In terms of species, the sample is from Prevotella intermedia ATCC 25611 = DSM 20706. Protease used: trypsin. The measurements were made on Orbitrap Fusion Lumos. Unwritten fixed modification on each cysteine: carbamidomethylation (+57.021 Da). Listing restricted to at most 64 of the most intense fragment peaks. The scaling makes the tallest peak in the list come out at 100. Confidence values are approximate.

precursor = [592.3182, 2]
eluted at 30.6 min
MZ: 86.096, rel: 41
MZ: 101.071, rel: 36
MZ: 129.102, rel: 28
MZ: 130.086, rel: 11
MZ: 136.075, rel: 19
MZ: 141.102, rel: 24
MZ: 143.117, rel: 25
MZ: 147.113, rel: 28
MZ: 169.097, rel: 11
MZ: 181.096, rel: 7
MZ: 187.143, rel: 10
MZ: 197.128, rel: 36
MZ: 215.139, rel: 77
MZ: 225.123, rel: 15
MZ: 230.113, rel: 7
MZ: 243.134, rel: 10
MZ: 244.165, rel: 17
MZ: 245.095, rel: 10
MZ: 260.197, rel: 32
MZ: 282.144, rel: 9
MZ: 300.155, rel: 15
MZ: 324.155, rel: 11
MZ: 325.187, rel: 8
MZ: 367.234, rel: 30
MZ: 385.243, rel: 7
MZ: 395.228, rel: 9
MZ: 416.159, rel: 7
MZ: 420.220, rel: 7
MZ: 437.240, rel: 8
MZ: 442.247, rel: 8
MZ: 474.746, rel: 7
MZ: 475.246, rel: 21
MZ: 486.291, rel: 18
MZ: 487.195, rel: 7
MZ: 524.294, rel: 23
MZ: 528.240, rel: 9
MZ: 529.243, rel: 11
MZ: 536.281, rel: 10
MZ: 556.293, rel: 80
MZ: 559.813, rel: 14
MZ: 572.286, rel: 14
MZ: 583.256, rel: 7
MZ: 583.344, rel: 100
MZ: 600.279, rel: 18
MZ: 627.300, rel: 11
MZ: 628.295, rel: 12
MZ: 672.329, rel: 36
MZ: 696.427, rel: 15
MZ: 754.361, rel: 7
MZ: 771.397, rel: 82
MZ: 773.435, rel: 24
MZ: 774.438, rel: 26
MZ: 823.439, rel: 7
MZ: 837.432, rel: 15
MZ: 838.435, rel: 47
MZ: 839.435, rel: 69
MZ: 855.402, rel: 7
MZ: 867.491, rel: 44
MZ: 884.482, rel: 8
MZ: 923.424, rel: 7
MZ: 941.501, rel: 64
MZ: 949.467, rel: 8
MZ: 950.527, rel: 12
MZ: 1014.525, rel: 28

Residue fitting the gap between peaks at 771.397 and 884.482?
The step is 113.085; leucine or isoleucine (L/I) has residue mass 113.084 and matches it.

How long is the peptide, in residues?
11 residues long.

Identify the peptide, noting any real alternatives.
EIGIVDQNAPK
Match confidence: almost certain
Runners-up: none

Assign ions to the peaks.
86.096: imm(L/I)
101.071: imm(Q)
129.102: y1-H2O
130.086: y1-NH3
147.113: y1
215.139: a2
225.123: b2-H2O
243.134: b2
244.165: y2
282.144: b3-H2O
300.155: b3
395.228: b4-H2O
672.329: y6
771.397: y7
884.482: y8
941.501: y9
Looks chimeric with: APM[+15.9949]GNLPPELK (2+), giving b2 169.097, y2 260.197, y4 486.291, b5 487.195, y5 583.344, b6 600.279, y6 696.427, y8 867.491, b9 923.424, y9 1014.525